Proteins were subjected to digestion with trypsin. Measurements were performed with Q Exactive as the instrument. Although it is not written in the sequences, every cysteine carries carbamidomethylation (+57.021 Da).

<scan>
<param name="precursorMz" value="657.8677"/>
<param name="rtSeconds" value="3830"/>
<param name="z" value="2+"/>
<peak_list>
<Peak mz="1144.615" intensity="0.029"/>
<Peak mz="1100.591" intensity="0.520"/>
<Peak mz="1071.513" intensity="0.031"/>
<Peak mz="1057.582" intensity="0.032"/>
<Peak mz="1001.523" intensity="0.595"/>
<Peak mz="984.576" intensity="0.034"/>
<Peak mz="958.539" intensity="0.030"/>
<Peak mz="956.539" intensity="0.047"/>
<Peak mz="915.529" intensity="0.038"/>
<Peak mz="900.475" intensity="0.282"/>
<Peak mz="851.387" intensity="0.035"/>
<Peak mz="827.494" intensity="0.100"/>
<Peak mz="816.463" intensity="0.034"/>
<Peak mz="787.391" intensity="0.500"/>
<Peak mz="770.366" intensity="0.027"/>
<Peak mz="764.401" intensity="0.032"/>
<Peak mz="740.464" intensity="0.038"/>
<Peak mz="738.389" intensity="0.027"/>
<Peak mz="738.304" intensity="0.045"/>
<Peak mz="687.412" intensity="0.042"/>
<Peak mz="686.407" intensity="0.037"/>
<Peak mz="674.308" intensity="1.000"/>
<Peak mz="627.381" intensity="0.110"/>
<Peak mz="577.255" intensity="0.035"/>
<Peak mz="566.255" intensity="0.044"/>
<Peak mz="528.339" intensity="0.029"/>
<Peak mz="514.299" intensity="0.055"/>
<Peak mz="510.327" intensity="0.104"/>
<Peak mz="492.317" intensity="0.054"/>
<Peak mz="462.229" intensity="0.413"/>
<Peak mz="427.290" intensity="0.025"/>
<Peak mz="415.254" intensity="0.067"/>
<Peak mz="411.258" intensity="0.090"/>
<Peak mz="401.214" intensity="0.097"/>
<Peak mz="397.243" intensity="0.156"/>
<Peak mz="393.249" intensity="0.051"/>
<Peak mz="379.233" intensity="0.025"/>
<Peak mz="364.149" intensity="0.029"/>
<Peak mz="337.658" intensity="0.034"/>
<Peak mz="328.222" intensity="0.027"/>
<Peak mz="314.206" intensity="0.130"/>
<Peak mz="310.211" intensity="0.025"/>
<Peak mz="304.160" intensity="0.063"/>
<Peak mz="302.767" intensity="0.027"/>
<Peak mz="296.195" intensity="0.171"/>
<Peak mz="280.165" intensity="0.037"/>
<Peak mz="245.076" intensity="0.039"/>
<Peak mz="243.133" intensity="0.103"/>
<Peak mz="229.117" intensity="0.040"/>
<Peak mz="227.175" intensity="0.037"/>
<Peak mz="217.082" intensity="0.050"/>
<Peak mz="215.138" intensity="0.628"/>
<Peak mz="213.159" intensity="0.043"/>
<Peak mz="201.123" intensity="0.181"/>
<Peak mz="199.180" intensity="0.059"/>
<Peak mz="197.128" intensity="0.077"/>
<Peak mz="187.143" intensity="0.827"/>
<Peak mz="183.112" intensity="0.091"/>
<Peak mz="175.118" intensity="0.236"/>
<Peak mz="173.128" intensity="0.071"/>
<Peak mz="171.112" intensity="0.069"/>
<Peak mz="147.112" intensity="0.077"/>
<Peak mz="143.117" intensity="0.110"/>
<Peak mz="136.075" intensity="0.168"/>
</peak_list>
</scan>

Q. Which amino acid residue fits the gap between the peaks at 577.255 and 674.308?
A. A residue mass of 97.053, that of proline (P), matches the observed gap of 97.053.

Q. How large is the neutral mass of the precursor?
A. A neutral mass of 1313.721 Da follows from (m/z − 1.00728) × 2.

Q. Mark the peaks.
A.
y1 +R 175.118
y2 +E 304.160
y4 +TG 462.229
y5 +D 577.255
y6 +P 674.308
y6++ 337.658
y7 +L 787.391
y8 +L 900.475
y9 +T 1001.523
y10 +V 1100.591
b2 +TI 215.138
b3 +V 314.206
b4 +T 415.254
b5 +L 528.339
y7-NH3 770.366
b2-H2O 197.128
b3-H2O 296.195
b4-H2O 397.243
b5-H2O 510.327
a2 187.143
internal-VT-CO 173.128
internal-VT-H2O 183.112
internal-LL-CO 199.180
internal-VT 201.123
internal-IV 213.159
internal-DT 217.082
internal-LL 227.175
internal-TLL-H2O 310.211
internal-TLL 328.222
internal-IVTL 427.290

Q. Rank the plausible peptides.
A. TIVTLLPDTGER, 0.99

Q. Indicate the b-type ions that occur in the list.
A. b2, b3, b4 and b5.